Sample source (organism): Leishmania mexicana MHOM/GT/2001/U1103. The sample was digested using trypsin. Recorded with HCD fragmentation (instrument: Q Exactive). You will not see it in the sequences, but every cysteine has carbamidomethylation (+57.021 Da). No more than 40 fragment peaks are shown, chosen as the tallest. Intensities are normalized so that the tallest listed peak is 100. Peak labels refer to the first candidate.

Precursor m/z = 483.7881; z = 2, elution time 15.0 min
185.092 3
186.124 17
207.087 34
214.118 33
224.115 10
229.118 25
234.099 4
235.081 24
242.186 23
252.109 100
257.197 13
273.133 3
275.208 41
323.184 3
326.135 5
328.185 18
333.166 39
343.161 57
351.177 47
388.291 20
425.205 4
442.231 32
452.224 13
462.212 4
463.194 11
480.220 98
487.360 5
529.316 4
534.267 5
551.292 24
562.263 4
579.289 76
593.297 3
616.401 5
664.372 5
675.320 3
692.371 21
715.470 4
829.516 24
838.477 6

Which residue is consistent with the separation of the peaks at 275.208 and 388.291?
Gap of 113.083 observed, consistent with residue mass 113.084 for leucine or isoleucine (L/I).

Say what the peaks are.
| m/z | ion |
|---|---|
| 275.208 | y2+ +KK |
| 388.291 | y3+ +L |
| 487.360 | y4+ +V |
| 616.401 | y5+ +E |
| 715.470 | y6+ +V |
| 829.516 | y7+ +N |
| 252.109 | b2+ +HN |
| 351.177 | b3+ +V |
| 480.220 | b4+ +E |
| 579.289 | b5+ +V |
| 692.371 | b6+ +L |
| 257.197 | y2-H2O+ |
| 234.099 | b2-H2O+ |
| 235.081 | b2-NH3+ |
| 333.166 | b3-H2O+ |
| 462.212 | b4-H2O+ |
| 463.194 | b4-NH3+ |
| 562.263 | b5-NH3+ |
| 224.115 | a2+ |
| 323.184 | a3+ |
| 452.224 | a4+ |
| 551.292 | a5+ |
| 186.124 | int. NV-CO |
| 214.118 | int. NV |
| 229.118 | int. VE |
| 242.186 | int. LK |
| 328.185 | int. VEV |
| 343.161 | int. NVE |
| 442.231 | int. NVEV |

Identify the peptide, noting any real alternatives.
HNVEVLKK
Assignment confidence: good
Close rivals: nothing close

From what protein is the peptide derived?
Putative 60S ribosomal protein L13a (LMXM_15_0200, E9AQ19), residues 211 to 218.

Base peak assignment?
m/z 252.109 is due to b2+, that is, the first 2 residues (HN), charge 1+.

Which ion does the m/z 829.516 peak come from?
Identity of m/z 829.516: y7+ - the last 7 residues (NVEVLKK), charge 1+.

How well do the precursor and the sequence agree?
The computed m/z is 483.7902; the error is therefore -4.3 ppm.